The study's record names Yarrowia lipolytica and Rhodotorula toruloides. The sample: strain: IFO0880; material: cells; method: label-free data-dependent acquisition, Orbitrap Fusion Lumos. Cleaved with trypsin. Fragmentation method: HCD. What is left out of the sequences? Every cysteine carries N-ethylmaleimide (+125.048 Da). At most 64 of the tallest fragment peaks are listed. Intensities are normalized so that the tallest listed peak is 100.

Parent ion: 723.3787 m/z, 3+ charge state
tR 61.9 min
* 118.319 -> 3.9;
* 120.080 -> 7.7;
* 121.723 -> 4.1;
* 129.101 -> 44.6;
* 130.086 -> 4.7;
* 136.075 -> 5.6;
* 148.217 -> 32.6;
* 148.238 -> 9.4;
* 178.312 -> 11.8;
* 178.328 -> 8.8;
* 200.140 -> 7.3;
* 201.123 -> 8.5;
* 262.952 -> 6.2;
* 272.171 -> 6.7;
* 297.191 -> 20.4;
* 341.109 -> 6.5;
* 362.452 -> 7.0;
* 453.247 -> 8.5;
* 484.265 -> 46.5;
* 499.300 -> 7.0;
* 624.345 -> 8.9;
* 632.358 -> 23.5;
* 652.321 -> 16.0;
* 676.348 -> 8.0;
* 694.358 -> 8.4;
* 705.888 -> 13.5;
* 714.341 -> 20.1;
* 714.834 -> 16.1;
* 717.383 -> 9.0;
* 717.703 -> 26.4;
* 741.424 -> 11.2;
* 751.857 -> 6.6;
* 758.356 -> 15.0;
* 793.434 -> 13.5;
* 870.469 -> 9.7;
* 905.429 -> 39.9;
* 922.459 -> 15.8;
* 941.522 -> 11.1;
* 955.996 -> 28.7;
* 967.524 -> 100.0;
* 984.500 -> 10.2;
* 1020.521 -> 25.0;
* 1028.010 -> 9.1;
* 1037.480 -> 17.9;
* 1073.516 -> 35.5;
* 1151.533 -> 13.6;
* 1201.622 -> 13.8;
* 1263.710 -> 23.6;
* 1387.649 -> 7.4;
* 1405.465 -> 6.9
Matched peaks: 120.08: F immonium | 200.14: int(AK) | 272.17: y2 | 297.19: int(PAK) | 484.27: y8(2+) | 499.30: y4 | 632.36: y11(2+) | 705.89: y12(2+) | 717.38: prec-H2O(3+) | 717.70: prec-NH3(3+) | 741.42: y6 | 758.36: b6 | 870.47: y7 | 905.43: b7 | 956.00: y16(2+) | 967.52: y8 | 1020.52: y17(2+) | 1073.52: b9 | 1201.62: b10 | 1263.71: y11
Best match: KEEEELFPAKPEEILNPR
Match confidence: confident, 99%
Also possible: none
Modifications: none | Precursor mass error: -0.8 ppm | Share of listed intensity explained: 57% | Backbone bonds with an ion: 10 of 17 | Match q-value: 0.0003